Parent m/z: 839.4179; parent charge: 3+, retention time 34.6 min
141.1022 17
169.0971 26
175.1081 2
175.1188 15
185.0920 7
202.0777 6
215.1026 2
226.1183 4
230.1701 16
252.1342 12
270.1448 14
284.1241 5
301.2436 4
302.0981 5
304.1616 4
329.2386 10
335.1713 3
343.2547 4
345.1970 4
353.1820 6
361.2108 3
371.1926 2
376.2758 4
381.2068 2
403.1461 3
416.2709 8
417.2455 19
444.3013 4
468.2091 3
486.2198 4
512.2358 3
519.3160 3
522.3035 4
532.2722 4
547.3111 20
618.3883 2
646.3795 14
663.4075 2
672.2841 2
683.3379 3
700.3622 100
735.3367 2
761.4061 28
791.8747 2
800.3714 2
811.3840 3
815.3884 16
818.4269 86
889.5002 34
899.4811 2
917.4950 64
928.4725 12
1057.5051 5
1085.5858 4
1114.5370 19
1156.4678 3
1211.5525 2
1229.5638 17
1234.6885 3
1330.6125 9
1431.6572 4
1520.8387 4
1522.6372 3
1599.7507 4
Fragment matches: 175.1188 y1 +R; 304.1616 y2 +E; 417.2455 y3 +L; 532.2722 y4 +D; 700.3622 y6 +PA; 815.3884 y7 +D; 928.4725 y8 +I; 1114.5370 y10 +GE; 1229.5638 y11 +N[Deamidated]; 1330.6125 y12 +T; 1431.6572 y13 +T; 1599.7507 y15 +PA; 800.3714 y15²⁺; 329.2386 b1 +[TMT6plex]-V; 416.2709 b2 +S; 547.3111 b3 +M; 646.3795 b4 +V; 761.4061 b5 +D; 818.4269 b6 +G; 917.4950 b7 +V; 1085.5858 b9 +PA; 683.3379 y6-NH3; 1211.5525 y11-H2O; 899.4811 b7-H2O; 301.2436 a1; 519.3160 a3; 618.3883 a4; 889.5002 a7; 141.1022 internal-PA-CO; 169.0971 internal-PA; 215.1026 internal-VD; 252.1342 internal-PAT-H2O; 270.1448 internal-PAT; 284.1241 internal-DPA; 302.0981 internal-N[Deamidated]GE; 371.1926 internal-VDGV; 403.1461 internal-TN[Deamidated]GE; 486.2198 internal-PATTN[Deamidated]; 230.1701 whole tag
Best hit: [TMT6plex]-VSMVDGVPATTN[Deamidated]GEIDPADLER
Conf.: 99%
Mods: a TMT 6/10/11-plex tag on the N-terminus and deamidation on N12
Molecular formula: C103[13C]4H175N26[15N]O40S
Calculated mass: 2515.2315 Da
Mass error: +0.2 ppm
Source protein: TonB-dependent siderophore receptor (EU348_10515, A0A411DMP3)
Precursor neutral mass: 2515.232 Da
Residues whose order the peaks leave open: P8-A9, G13-E14, P17-A18

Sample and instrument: The sample was taken from Chryseobacterium sp. P567. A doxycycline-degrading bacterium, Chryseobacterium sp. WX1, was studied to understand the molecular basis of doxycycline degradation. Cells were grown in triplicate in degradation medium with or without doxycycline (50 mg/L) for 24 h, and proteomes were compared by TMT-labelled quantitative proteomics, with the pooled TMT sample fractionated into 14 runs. Experimental condition: strain: WX1; material: cells; time: 24 h; medium: doxycycline degradation medium. The peptides result from digestion with trypsin. Instrument and fragmentation method: Orbitrap Exploris 480, HCD.